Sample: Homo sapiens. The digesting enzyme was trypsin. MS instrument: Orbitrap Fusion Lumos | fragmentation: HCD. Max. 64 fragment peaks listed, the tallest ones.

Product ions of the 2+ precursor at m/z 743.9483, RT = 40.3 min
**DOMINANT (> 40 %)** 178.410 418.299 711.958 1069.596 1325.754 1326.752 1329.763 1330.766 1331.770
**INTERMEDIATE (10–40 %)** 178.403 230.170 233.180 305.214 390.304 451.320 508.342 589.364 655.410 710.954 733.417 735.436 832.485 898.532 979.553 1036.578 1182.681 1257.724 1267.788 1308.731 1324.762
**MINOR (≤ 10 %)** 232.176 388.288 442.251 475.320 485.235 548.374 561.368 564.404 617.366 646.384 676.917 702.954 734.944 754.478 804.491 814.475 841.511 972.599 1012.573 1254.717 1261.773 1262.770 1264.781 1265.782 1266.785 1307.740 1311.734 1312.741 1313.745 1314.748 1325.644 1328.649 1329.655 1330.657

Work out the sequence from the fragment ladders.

Since the precursor at m/z 743.9483 has charge 2+, its neutral mass is 1485.882 Da.

y ions, from the C-terminus, starting at water plus a proton (19.018):
y1 451.320: +432.302 = K(+304.21)
y2 508.342: +57.022 = G
y3 655.410: +147.068 = F
y4 754.478: +99.068 = V
y5 841.511: +87.033 = S
y6 898.532: +57.021 = G
y7 1012.573: +114.041 = N
y8 1069.596: +57.023 = G
Interval from the last y ion to the full peptide (MH+): 417.29 = L/I with the terminal +304.21

b series, read from the N-terminus, starting from a proton (1.007):
b1 418.299: +417.292 = L/I with the terminal +304.21
b2 475.320: +57.021 = G
b3 589.364: +114.044 = N
b4 646.384: +57.020 = G
b5 733.417: +87.033 = S
b6 832.485: +99.068 = V
b7 979.553: +147.068 = F
b8 1036.578: +57.025 = G
Last b ion to whole peptide (MH+, less water): 432.30 = K(+304.21)

The peptide comes out as [TMTpro]-IGNGSVFGK[TMTpro], calculated mass 1485.880 Da. The mass differences alone cannot distinguish L from I.

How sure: 99%
Fragment assignments: cleaved tag 305.214 | a1 390.304 | b1 418.299 | y1 451.320 | b2 475.320 | y2 508.342 | a3 561.368 | b3 589.364 | b4 646.384 | y3 655.410 | b5 733.417 | p-H2O++ 734.944 | p-NH3++ 735.436 | y4 754.478 | a6 804.491 | b6-H2O 814.475 | b6 832.485 | y5 841.511 | y6 898.532 | b7 979.553 | y7 1012.573 | b8 1036.578 | y8 1069.596